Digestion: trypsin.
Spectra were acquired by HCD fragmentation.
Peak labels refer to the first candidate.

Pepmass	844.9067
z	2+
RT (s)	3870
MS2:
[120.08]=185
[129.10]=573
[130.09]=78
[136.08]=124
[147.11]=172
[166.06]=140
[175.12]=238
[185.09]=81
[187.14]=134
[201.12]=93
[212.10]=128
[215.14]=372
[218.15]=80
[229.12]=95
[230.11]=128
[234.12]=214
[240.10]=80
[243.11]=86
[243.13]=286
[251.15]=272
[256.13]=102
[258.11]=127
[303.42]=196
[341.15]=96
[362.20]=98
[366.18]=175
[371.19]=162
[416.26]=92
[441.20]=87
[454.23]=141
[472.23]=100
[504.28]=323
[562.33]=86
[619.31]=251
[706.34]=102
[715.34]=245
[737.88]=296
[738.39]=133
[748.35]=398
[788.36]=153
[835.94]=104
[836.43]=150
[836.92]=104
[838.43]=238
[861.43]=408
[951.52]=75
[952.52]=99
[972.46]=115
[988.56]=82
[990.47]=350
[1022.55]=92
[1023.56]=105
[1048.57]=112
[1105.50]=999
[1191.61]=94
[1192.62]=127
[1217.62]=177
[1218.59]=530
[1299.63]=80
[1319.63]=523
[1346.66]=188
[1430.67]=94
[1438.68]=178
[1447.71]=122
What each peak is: 147.11 -> y1 +K | 362.20 -> y3 +NT | 838.43 -> y7 | 1438.68 -> y12 | 251.15 -> b2 +IH | 366.18 -> b3 +D | 129.10 -> y1-H2O | 130.09 -> y1-NH3 | 120.08 -> F immonium
Top candidate: IHDLENEFE[+14.0157]SVNTK [very weak, 25%]
Neutral mass: 1687.799 Da